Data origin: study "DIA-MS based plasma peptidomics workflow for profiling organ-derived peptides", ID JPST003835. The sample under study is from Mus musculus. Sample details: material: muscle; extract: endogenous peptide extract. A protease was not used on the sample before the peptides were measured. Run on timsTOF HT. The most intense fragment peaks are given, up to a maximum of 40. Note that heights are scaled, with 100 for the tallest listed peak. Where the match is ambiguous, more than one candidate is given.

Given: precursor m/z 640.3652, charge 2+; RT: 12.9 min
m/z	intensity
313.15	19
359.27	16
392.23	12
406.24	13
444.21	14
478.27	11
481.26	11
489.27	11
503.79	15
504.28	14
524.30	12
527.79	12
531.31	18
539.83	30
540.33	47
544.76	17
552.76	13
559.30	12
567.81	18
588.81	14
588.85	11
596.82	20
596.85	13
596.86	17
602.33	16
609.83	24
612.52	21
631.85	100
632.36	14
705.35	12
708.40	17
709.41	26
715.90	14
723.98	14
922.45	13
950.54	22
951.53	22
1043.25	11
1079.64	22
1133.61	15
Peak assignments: 313.15 = b3-NH3, 359.27 = y3, 444.21 = b4, 531.31 = y8-NH3^2, 539.83 = y8^2, 596.85 = y9^2, 631.85 = p-NH3^2, 708.40 = y5, 950.54 = y7, 1133.61 = b9
Putative peptide: SNKNKYWLVK, probability 99%
PTMs: none
Calculated monoisotopic mass: 1278.7085 Da
Share of listed intensity explained: 35%
Bonds covered: 7 of 9
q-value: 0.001
Source protein: Procathepsin L (Ctsl, P06797)
Location: 290-299
Neutral mass: 1278.716 Da
Order taken from the database: Y6-W7, L8-V9